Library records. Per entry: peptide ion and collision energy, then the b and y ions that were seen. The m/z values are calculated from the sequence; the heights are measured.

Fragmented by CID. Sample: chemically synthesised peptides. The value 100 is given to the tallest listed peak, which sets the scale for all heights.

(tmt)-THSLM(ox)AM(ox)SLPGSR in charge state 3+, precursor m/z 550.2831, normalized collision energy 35
234.6420	1	b2++
278.1581	2	b3++
319.1725	2	y3
334.7001	5	b4++
408.2178	20	b5++
416.2252	29	y4
417.7105	7	y8++
443.7363	13	b6++
468.2768	5	b2
491.2282	6	y9++
517.2540	21	b7++
529.3093	100	y5
555.3088	3	b3
560.7701	3	b8++
591.2863	2	y11++
616.3413	14	y6
617.3121	7	b9++
668.3929	8	b4
737.8652	2	b12++
763.3767	5	y7
815.4283	3	b5
834.4138	8	y8
981.4492	4	y9

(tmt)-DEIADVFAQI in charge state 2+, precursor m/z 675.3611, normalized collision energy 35
260.1605	10	y2
331.1976	6	y3
478.2660	18	y4
577.3344	3	y5
587.3238	5	b3
658.3609	8	b4
692.3614	1	y6
763.3985	3	y7
773.3879	13	b5
872.4563	100	b6
1019.5247	35	b7
1090.5618	36	b8
1218.6204	1	b9

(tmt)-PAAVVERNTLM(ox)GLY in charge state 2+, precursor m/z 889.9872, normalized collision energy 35
398.2601	9	b2
469.2972	13	b3
476.7925	2	b7++
492.2526	2	y8++
499.2221	2	y4
533.8140	2	b8++
568.3656	14	b4
584.3378	4	b9++
612.3062	1	y5
640.8798	12	b10++
667.4340	9	b5
713.3538	1	y6
714.3975	28	b11++
742.9083	45	b12++
796.4766	13	b6
799.4503	100	b13++
827.3968	2	y7
952.5778	4	b7
983.4979	8	y8
1066.6206	3	b8
1112.5405	4	y9
1167.6683	4	b9
1211.6089	9	y10
1280.7524	10	b10
1310.6772	6	y11
1381.7144	4	y12
1427.7878	1	b11
1452.7516	2	y13

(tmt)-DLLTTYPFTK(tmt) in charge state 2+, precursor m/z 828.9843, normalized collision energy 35
345.1971	20	b1
376.2757	10	y1
458.2812	22	b2
477.3234	9	y2
543.8053	5	y7++
571.3653	31	b3
624.3918	4	y3
672.4130	17	b4
721.4446	100	y4
773.4606	22	b5
884.5079	31	y5
936.5240	31	b6
985.5556	25	y6
1033.5768	1	b7
1086.6033	43	y7
1180.6451	4	b8
1199.6874	16	y8
1281.6929	3	b9
1312.7714	10	y9

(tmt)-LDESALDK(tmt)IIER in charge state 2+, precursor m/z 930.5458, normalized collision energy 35
343.2543	6	b1
417.2456	2	y3
458.2812	32	b2
530.3297	3	y4
558.3529	1	y7++
587.3238	13	b3
593.8715	1	y8++
637.3875	8	y9++
665.8846	7	b8++
674.3558	7	b4
701.9088	37	y10++
722.4266	12	b9++
745.3929	9	b5
759.4222	5	y11++
778.9686	11	b10++
843.4899	26	b11++
858.4770	9	b6
887.5876	100	y5
973.5040	87	b7
1002.6145	8	y6
1115.6986	6	y7
1186.7357	7	y8
1273.7677	15	y9
1330.7618	3	b8
1402.8103	18	y10
1443.8459	4	b9
1517.8373	9	y11
1556.9299	2	b10
1685.9725	12	b11

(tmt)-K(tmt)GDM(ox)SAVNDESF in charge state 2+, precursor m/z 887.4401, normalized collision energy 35
497.1878	4	y4
532.7942	7	b6++
582.3284	19	b7++
587.4281	10	b1
611.2308	4	y5
639.3499	20	b8++
644.4496	1	b2
696.8633	100	b9++
710.2991	1	y6
759.4765	68	b3
761.3846	62	b10++
804.9006	51	b11++
906.5119	2	b4
993.5439	2	b5
1015.4037	7	y9
1064.5811	5	b6
1163.6494	11	b7
1187.4521	1	y11
1277.6924	2	b8

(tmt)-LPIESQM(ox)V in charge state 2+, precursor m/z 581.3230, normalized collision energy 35
265.1216	50	y2
343.2543	43	b1
393.1802	7	y3
440.3070	7	b2
480.2122	43	y4
553.3911	93	b3
609.2549	36	y5
682.4337	71	b4
769.4657	21	b5
819.3917	36	y7
897.5243	100	b6